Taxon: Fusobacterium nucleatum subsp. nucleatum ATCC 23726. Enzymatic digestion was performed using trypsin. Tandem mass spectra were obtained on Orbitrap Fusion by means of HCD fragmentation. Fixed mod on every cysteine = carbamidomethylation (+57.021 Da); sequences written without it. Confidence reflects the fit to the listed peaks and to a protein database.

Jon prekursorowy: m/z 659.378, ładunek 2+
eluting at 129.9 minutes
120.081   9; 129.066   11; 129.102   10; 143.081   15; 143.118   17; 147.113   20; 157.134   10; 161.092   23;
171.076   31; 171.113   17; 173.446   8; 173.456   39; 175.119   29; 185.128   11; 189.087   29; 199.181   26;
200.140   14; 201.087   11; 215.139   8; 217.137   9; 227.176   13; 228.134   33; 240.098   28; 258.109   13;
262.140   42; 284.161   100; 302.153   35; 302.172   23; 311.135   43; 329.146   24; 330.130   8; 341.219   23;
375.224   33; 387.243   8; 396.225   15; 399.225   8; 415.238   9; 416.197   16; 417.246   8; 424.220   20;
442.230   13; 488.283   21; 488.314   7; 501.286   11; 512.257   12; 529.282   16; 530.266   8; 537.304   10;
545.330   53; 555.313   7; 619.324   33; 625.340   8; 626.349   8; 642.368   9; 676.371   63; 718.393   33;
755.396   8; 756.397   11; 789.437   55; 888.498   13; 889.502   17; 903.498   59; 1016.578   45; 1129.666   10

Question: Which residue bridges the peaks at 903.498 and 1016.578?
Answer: The step is 113.080; leucine or isoleucine (L/I) has residue mass 113.084 and matches it.

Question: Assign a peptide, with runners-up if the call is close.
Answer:
1. STLLNIMGLLDK (99%)

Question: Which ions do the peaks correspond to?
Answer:
129.102 y1-H2O
147.113 y1
161.092 a2
171.076 b2-H2O
189.087 b2
262.140 y2
284.161 b3-H2O
302.153 internal IMG
302.172 b3
341.219 internal LLN
375.224 y3
399.225 internal GLLD
415.238 internal IMGL
416.197 internal NIMG
488.314 y4
545.330 y5
676.371 y6
756.397 b7-NH3
903.498 y8
1016.578 y9
1129.666 y10

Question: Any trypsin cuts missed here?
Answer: No missed cleavages.

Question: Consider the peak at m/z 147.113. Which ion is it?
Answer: Assignment for m/z 147.113: y1, i.e. the last residue (K), charge 1+.

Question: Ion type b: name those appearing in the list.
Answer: b2 and b3.